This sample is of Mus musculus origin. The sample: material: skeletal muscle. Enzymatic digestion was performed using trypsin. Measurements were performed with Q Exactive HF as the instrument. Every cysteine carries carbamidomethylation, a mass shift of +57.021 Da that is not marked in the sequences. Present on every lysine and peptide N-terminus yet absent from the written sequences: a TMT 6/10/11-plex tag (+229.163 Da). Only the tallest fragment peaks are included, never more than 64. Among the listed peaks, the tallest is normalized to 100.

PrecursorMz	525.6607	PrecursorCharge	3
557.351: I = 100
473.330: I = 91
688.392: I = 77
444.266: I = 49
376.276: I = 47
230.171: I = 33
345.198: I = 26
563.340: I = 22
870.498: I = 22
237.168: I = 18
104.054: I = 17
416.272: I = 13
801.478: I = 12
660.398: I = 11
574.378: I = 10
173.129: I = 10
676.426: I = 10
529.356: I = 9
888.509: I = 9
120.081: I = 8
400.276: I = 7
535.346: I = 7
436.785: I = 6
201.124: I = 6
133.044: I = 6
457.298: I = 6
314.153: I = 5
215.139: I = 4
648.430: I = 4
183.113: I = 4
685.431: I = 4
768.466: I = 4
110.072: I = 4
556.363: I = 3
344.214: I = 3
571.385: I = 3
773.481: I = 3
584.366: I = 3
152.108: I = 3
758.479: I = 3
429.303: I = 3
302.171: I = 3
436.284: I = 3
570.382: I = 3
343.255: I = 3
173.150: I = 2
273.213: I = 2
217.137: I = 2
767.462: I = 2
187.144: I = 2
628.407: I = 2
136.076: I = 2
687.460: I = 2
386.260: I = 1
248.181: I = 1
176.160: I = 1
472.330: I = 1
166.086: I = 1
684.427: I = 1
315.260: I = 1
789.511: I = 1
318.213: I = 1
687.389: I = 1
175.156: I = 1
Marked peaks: 376.28 y1 | 473.33 y2 | 237.17 y2 2+ | 574.38 y3 | 687.46 y4 | 345.20 b1 | 444.27 b2 | 557.35 b3 | 688.39 b4 | 801.48 b5 | 888.51 b6 | 556.36 y3-H2O | 870.50 b6-H2O | 416.27 a2 | 529.36 a3 | 660.40 a4 | 773.48 a5 | 173.13 internal IS-CO | 183.11 internal IS-H2O | 187.14 internal LT-CO | 201.12 internal IS | 215.14 internal LT | 302.17 internal SLT | 104.05 M immonium | 230.17 whole tag
Potential peptides:
- DVLMISLTPK 99%
PTMs: only the fixed ones; Monoisotopic mass: 1573.9519 Da; Precursor error: +5.3 ppm; Backbone bonds with an ion: 9 of 9